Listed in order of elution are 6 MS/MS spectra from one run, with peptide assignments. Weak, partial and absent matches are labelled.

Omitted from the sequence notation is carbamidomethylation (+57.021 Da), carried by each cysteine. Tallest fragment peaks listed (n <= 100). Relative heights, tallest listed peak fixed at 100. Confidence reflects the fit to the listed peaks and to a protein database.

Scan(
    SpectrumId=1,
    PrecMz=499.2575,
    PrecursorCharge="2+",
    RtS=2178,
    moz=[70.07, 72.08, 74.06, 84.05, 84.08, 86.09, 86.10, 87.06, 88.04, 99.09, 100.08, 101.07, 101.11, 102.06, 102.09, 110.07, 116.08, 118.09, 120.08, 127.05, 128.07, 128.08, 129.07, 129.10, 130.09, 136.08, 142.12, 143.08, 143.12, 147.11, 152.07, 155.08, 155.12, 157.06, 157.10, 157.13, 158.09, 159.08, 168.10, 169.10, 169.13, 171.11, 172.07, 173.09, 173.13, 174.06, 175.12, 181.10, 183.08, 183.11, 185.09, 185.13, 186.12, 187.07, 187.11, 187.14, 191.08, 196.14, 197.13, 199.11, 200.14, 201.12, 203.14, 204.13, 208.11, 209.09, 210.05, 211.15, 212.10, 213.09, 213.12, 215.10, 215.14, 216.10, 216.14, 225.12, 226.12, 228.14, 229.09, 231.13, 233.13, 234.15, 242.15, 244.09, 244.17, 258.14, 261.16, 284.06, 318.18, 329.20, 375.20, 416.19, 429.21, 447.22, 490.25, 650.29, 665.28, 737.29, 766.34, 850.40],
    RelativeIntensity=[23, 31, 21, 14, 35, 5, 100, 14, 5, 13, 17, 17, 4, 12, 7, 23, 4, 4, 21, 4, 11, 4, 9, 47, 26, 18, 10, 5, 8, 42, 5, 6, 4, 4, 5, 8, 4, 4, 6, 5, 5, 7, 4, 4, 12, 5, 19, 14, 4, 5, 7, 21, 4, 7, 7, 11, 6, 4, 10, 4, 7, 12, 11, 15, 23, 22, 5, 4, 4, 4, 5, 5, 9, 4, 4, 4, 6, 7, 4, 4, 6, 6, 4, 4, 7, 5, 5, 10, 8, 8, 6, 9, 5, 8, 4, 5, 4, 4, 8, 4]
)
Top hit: unknown
Neutral mass: 996.500 Da

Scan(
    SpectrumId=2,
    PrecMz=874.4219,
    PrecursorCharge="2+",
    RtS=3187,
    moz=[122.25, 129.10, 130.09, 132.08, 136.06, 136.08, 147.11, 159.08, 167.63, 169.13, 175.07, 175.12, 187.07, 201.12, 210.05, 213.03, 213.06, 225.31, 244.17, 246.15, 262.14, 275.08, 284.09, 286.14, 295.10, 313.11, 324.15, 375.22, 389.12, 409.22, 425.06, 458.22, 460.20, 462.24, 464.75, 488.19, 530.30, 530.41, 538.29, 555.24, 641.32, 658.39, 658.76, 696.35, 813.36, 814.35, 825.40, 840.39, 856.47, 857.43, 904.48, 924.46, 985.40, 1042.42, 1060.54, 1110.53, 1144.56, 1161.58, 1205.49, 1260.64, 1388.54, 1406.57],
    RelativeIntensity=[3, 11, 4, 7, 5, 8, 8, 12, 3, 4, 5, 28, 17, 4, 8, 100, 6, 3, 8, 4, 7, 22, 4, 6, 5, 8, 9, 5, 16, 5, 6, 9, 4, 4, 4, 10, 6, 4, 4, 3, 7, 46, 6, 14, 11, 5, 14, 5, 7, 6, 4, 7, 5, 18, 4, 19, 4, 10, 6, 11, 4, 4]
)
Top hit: no reliable match
Neutral mass: 1746.829 Da

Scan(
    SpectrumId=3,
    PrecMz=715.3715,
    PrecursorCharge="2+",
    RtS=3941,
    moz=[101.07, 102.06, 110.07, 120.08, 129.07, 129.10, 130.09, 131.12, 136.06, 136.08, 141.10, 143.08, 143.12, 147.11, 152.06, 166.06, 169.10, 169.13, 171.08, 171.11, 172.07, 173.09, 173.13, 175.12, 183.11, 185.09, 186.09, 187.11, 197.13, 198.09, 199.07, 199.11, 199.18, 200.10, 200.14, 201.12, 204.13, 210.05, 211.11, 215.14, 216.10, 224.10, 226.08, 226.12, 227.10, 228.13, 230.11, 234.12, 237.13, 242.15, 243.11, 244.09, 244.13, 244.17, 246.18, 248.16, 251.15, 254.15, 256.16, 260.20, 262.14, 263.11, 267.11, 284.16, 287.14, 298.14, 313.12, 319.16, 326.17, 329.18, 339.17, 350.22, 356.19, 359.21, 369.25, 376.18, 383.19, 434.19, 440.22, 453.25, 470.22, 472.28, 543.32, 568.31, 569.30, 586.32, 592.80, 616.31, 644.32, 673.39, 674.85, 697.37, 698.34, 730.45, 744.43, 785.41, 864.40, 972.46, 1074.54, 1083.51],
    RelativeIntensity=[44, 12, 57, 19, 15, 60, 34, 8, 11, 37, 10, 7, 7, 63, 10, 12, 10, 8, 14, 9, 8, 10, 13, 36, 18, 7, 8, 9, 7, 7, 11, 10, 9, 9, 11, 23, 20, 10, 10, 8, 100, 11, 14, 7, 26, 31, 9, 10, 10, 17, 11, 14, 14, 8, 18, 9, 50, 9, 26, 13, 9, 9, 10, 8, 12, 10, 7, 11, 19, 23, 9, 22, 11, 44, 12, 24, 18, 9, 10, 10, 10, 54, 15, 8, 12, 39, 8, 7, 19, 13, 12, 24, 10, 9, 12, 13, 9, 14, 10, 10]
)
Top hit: no reliable match
Neutral mass: 1428.728 Da

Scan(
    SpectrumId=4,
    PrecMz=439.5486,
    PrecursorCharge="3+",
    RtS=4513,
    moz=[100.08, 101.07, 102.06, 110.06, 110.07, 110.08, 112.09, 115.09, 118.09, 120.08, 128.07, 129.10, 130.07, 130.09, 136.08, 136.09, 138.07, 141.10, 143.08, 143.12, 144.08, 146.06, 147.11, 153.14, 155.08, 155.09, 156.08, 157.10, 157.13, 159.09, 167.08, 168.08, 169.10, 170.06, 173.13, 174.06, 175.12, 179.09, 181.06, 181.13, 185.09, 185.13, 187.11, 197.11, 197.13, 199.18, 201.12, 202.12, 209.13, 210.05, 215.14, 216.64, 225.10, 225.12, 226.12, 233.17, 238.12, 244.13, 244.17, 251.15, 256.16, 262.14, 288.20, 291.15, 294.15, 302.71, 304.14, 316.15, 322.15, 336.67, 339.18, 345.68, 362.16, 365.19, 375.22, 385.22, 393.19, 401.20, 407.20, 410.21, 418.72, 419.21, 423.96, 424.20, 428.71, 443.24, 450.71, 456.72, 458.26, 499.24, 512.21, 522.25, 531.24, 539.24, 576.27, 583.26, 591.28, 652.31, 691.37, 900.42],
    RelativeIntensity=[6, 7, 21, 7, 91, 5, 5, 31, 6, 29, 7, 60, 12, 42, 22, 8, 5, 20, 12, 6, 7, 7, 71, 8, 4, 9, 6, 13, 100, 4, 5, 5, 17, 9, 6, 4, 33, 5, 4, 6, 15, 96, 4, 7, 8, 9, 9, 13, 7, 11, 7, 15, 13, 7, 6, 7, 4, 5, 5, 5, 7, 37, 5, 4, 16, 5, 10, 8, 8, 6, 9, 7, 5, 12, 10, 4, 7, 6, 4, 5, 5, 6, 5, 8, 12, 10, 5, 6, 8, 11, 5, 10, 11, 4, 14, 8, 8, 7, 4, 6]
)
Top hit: unknown
Neutral mass: 1315.624 Da

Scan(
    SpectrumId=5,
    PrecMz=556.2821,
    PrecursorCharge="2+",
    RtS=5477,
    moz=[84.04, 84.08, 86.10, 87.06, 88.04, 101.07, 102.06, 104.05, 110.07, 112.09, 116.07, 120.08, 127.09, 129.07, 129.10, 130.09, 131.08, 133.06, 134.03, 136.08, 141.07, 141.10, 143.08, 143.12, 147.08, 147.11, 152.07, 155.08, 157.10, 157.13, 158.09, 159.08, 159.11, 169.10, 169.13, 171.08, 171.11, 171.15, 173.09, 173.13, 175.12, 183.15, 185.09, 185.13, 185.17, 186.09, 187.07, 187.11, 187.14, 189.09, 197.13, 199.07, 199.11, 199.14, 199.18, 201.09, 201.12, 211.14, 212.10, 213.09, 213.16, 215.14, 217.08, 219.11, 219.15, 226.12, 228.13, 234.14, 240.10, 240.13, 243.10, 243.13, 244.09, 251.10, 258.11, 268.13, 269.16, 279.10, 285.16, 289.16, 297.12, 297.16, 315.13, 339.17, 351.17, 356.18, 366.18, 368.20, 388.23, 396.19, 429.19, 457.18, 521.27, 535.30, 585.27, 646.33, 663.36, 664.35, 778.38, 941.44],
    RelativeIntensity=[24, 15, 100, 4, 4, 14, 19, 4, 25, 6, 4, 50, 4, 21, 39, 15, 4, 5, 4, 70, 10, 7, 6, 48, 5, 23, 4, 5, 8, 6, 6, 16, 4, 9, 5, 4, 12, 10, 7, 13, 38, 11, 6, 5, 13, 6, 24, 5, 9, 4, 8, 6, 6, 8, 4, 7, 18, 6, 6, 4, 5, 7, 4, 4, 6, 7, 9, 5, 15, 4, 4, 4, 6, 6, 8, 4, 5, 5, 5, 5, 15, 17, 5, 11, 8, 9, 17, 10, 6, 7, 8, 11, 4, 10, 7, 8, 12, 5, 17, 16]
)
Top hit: unassigned
Neutral mass: 1110.550 Da

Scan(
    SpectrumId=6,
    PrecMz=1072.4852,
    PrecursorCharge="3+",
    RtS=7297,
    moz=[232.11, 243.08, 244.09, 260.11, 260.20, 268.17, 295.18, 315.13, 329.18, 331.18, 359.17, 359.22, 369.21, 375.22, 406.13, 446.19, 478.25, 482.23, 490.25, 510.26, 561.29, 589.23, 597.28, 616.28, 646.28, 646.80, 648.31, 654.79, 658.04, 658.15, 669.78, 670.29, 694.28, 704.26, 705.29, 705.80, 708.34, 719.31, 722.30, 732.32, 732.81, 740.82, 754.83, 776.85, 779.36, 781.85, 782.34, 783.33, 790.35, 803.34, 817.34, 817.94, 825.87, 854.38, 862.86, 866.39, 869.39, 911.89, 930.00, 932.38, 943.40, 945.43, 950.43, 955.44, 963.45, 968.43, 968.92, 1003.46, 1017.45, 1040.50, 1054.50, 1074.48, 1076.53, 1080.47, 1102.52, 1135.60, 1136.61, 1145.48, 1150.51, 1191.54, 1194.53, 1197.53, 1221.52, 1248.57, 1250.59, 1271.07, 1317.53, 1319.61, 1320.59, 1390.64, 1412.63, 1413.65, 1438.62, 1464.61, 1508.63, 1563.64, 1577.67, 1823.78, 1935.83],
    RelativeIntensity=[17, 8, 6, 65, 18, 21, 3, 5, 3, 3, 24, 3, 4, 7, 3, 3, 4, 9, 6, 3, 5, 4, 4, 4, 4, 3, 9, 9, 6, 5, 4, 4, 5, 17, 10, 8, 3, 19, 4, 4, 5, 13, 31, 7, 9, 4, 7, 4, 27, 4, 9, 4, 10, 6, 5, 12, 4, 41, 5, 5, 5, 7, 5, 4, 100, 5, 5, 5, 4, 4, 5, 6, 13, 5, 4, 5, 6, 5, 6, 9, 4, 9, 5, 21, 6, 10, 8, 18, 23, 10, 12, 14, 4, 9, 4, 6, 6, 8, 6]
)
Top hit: (ac)-M(ox)KVCVFGDQHHLDEAAAGDIPSMSADDLK, probability 90%
Formula: C135H211N37O48S3 | Error: -1.0 ppm | Intensity explained: 31% | Bond coverage: 13 of 28 | Neutral mass: 3214.434 Da | Order not shown by the fragments: M1-A15, L28-K29
Assignments:
y9: 963.45
internal VCV: 359.17
y12: 1248.57
y13: 1319.61
y2: 260.20
y10: 1076.53
y8: 866.39
y14: 1390.64
y7: 779.36
y6: 648.31
y11: 1191.54
y9^2+: 482.23
y9-H2O: 945.43
y3: 375.22
y4: 490.25
internal AGD: 244.09
y5: 561.29
internal AAGD: 315.13
internal PSMSAD: 589.23
y12-NH3^2+: 616.28

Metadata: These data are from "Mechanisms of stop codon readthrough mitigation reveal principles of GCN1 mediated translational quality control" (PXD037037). The study covers Caenorhabditis elegans and Homo sapiens. Enzyme used for proteolysis: trypsin. The peptide ions were fragmented by HCD; the mass spectrometer was Q Exactive HF.